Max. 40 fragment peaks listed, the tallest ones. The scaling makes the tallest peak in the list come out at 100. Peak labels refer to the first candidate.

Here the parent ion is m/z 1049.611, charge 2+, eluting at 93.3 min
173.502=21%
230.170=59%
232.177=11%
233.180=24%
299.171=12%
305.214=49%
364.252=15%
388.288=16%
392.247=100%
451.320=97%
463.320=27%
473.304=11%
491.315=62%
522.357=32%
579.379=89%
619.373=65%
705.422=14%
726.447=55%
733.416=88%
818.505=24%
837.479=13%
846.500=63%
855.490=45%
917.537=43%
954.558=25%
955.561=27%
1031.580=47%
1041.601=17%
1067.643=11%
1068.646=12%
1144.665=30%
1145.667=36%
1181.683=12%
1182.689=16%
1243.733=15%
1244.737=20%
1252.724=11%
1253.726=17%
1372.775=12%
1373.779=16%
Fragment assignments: {"y1": 451.320, "y2": 522.357, "y3": 579.379, "y4": 726.447, "y5": 855.490, "y6": 954.558, "y7": 1067.643, "y8": 1181.683, "y9": 1252.724, "b1": 392.247, "b2": 491.315, "b3": 619.373, "b4": 733.416, "b5": 846.500, "b6": 917.537, "b7": 1031.580, "b8": 1144.665, "b9": 1243.733, "b10": 1372.775, "y5-H2O": 837.479, "b2-H2O": 473.304, "a1": 364.252, "a2": 463.320, "a4": 705.422, "a5": 818.505, "NLA internal": 299.171, "whole tag": 305.214, "y6 13C": 955.561, "y7 13C": 1068.646, "b8 13C": 1145.667, "y8 13C": 1182.689, "b9 13C": 1244.737, "y9 13C": 1253.726, "b10 13C": 1373.779}
Match: (+304.21)-SVQNLANLVEFGAK(+304.21)
Estimated confidence: 99%
Source protein: Ras GTPase-activating protein 1 (Rasa1, P50904); Position in protein: 927-940; Species: Rattus norvegicus; Neutral mass: 2097.207 Da; Order taken from the database: none

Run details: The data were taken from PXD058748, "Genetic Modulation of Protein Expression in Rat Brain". Taxonomy: Rattus norvegicus. The sample: material: whole brain. Protein cleavage by trypsin. For these measurements the instrument was Orbitrap Fusion and fragmentation was done by HCD.